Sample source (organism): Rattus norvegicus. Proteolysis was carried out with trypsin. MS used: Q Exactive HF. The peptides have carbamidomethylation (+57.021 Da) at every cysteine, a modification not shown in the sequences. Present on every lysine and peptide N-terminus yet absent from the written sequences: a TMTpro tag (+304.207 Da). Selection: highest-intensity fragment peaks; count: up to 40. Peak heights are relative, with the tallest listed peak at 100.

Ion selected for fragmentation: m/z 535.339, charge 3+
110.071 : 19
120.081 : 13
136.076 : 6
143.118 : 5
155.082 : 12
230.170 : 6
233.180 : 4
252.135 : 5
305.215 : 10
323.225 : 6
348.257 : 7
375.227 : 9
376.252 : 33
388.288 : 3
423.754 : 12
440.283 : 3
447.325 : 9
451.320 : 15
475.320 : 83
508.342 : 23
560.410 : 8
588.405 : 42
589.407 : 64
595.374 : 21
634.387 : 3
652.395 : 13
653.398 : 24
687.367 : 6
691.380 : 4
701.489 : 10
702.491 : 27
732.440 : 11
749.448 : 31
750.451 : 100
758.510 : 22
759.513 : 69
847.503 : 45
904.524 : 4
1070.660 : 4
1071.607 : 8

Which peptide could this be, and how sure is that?
AVILGPPGSGK
Confidence in the match: 99%

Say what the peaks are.
155.08 (internal-GP) | 252.14 (internal-GPP) | 305.22 (cleaved tag) | 348.26 (a1) | 375.23 (y5 2+) | 376.25 (b1) | 423.75 (y6 2+) | 447.33 (a2) | 451.32 (y1) | 475.32 (b2) | 508.34 (y2) | 560.41 (a3) | 588.41 (b3) | 595.37 (y3) | 634.39 (y4-H2O) | 652.40 (y4) | 701.49 (b4) | 749.45 (y5) | 758.51 (b5)

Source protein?
Adenylate kinase 4, mitochondrial (Ak4, Q9WUS0), residues 8 to 18.